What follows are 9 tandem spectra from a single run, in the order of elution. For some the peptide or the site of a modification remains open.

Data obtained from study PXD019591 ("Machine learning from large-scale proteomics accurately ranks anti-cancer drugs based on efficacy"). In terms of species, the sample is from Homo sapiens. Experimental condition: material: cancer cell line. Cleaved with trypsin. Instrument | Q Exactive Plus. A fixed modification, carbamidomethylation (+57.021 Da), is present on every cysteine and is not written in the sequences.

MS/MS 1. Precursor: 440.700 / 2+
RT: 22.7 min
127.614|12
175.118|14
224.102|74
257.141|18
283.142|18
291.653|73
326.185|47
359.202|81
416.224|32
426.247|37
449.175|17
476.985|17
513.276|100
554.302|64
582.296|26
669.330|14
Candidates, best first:
#1 LSS[Phospho]PGPSR (98%)
Protein: Thioredoxin reductase 3 (TXNRD3, Q86VQ6)
Location: 40-47
Taxon: Homo sapiens
Fragment ions: 175.118 is y1 +R, 359.202 is y3 +PS, 416.224 is y4 +G, 513.276 is y5 +P, 257.141 is y5++, 582.296 is y6-H3PO4, 291.653 is y6-H3PO4++, 669.330 is y7-H3PO4

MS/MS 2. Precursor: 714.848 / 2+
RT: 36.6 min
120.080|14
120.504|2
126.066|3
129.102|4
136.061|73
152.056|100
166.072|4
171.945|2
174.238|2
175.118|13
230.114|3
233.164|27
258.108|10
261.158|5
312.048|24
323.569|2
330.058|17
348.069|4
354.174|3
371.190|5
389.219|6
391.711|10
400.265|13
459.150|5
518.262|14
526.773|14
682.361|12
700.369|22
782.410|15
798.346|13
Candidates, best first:
#1 FIQELSGSS[Phospho]PKR (80%)
#2 FIQELSGS[Phospho]SPKR (10%)
#3 FIQELS[Phospho]GSSPKR (5%)
The site of the modification is ambiguous.
Protein: Transcription factor AP-4 (TFAP4, Q01664)
Location: 116-127
Taxon: Homo sapiens
Fragment ions for the first candidate: 175.118 is y1 +R, 400.265 is y3 +PK, 798.346 is y7, 261.158 is b2 +FI, 389.219 is b3 +Q, 518.262 is b4 +E, 700.369 is b6-H2O, 233.164 is a2, 371.190 is internal-IQE, 120.080 is immonium F

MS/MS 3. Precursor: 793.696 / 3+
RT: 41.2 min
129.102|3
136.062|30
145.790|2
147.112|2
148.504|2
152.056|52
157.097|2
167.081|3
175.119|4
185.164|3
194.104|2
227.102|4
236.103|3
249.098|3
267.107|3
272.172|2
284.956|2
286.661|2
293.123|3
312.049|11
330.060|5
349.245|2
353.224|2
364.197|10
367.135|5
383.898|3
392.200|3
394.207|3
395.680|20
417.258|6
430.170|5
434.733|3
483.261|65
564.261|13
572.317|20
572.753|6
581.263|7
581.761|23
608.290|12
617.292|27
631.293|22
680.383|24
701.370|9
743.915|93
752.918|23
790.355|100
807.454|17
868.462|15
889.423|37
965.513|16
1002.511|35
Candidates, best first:
#1 NDHLTSTTSS[Phospho]PGVIVPESSENK (60%)
#2 NDHLTSTTS[Phospho]SPGVIVPESSENK (15%)
#3 NDHLTS[Phospho]TTSSPGVIVPESSENK (5%)
#4 something unlisted (20%)
The site of the modification is ambiguous.
Fragment ions for the first candidate: 147.112 is y1 +K, 564.261 is y5, 790.355 is y7 +PE, 395.680 is y7++, 889.423 is y8 +V, 1002.511 is y9 +I, 367.135 is b3 +NDH, 581.263 is b5 +LT, 129.102 is y1-H2O

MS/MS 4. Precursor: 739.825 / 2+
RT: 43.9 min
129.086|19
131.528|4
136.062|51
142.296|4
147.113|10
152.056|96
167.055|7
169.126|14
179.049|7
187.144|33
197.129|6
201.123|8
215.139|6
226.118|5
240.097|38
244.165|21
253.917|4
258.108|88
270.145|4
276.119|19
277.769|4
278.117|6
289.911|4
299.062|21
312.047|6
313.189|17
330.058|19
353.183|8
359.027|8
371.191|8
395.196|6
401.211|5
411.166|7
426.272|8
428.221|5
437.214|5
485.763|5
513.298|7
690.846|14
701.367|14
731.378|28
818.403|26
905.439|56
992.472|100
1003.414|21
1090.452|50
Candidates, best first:
#1 SSTLSSSSMSLS[Phospho]PK (99%)
Protein: T-box transcription factor TBX3 (TBX3, O15119)
Location: 696-709
Taxon: Homo sapiens
Fragment ions: 147.113 is y1 +K, 244.165 is y2 +P, 411.166 is y3 +S[Phospho], 1003.414 is y9, 1090.452 is y10 +S, 276.119 is b3 +SST, 313.189 is y3-H3PO4, 426.272 is y4-H3PO4, 513.298 is y5-H3PO4, 731.378 is y7-H3PO4, 818.403 is y8-H3PO4, 905.439 is y9-H3PO4, 992.472 is y10-H3PO4, 258.108 is b3-H2O, 371.191 is b4-H2O, 187.144 is internal-TL-CO, 197.129 is internal-TL-H2O, 201.123 is internal-LS, 215.139 is internal-TL

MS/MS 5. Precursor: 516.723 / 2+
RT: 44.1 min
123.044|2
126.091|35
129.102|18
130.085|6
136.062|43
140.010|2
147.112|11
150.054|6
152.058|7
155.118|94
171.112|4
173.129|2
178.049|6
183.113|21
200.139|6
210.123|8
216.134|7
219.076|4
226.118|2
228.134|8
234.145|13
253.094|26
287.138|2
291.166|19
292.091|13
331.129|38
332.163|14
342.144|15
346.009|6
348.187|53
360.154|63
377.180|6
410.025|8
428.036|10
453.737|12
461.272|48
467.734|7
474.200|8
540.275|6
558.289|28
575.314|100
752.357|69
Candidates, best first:
#1 KPTY[Phospho]DGGSK (70%)
#2 KPT[Phospho]YDGGSK (20%)
The site of the modification is ambiguous.
Protein: Titin (TTN, Q8WZ42)
Location: 23388-23396
Taxon: Homo sapiens
Fragment ions for the first candidate: 147.112 is y1 +K, 234.145 is y2 +S, 291.166 is y3 +G, 348.187 is y4 +G, 129.102 is y1-H2O, 130.085 is y1-NH3, 216.134 is y2-H2O, 467.734 is p-H3PO4++

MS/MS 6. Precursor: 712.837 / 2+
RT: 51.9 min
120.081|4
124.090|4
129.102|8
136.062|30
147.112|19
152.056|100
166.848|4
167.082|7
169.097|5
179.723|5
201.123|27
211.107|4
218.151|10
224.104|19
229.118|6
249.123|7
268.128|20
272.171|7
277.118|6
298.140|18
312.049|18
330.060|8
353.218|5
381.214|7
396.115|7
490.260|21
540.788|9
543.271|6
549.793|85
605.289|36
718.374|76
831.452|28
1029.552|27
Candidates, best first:
#1 DLS[Phospho]PTLIDNSAAK (99%)
Protein: CTTNBP2 N-terminal-like protein (CTTNBP2NL, Q9P2B4)
Location: 486-498
Taxon: Homo sapiens
Fragment ions: 147.112 is y1 +K, 218.151 is y2 +A, 490.260 is y5 +NSA, 605.289 is y6 +D, 718.374 is y7 +I, 831.452 is y8 +L, 1029.552 is y10 +PT, 229.118 is b2 +DL, 396.115 is b3 +S[Phospho], 129.102 is y1-H2O, 549.793 is y11-H3PO4++, 211.107 is b2-H2O, 298.140 is b3-H3PO4, 201.123 is a2

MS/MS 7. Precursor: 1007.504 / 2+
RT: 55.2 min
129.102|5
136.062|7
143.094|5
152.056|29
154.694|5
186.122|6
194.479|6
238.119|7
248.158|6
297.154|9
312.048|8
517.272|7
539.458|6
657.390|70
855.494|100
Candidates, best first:
#1 S[Phospho]PASPLNNQGIPTPAQLTK (45%)
#2 SPAS[Phospho]PLNNQGIPTPAQLTK (15%)
#3 something unlisted (40%)
The site of the modification is ambiguous.
Fragment ions for the first candidate: 248.158 is y2 +TK, 657.390 is y6, 855.494 is y8 +PT, 129.102 is y1-H2O, 238.119 is b3-H3PO4, 297.154 is internal-PAQ

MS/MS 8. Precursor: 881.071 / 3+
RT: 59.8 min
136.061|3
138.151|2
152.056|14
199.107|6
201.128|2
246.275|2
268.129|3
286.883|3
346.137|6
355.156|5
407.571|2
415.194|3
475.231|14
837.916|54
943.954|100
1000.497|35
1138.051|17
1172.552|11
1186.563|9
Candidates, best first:
#1 TPS[Phospho]FELPDASERPPTYCELVPR (80%)
#2 T[Phospho]PSFELPDASERPPTYCELVPR (5%)
The site of the modification is ambiguous.
Protein: SH2 domain-containing protein 3A (SH2D3A, Q9BRG2)
Location: 216-237
Taxon: Homo sapiens
Fragment ions for the first candidate: 837.916 is y14++, 943.954 is y16++ +PD, 1000.497 is y17++ +L, 199.107 is b2 +TP, 268.129 is b3-H3PO4, 415.194 is b4-H3PO4

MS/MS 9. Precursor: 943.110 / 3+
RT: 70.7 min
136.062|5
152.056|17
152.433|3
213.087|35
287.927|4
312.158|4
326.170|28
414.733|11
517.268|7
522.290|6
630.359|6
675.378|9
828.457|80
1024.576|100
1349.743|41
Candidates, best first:
#1 S[Phospho]QFFEQGSSDSVVPDLPVPTISAPSR (25%)
#2 SQFFEQGSSDS[Phospho]VVPDLPVPTISAPSR (10%)
#3 SQFFEQGS[Phospho]SDSVVPDLPVPTISAPSR (10%)
#4 SQFFEQGSS[Phospho]DSVVPDLPVPTISAPSR (10%)
#5 something unlisted (45%)
The site of the modification is ambiguous.
Fragment ions for the first candidate: 517.268 is y5, 630.359 is y6 +I, 828.457 is y8 +PT, 414.733 is y8++, 1024.576 is y10 +PV, 1349.743 is y13 +PDL, 675.378 is y13++, 213.087 is internal-PD, 312.158 is internal-VPD, 326.170 is internal-PDL, 522.290 is internal-PDLPV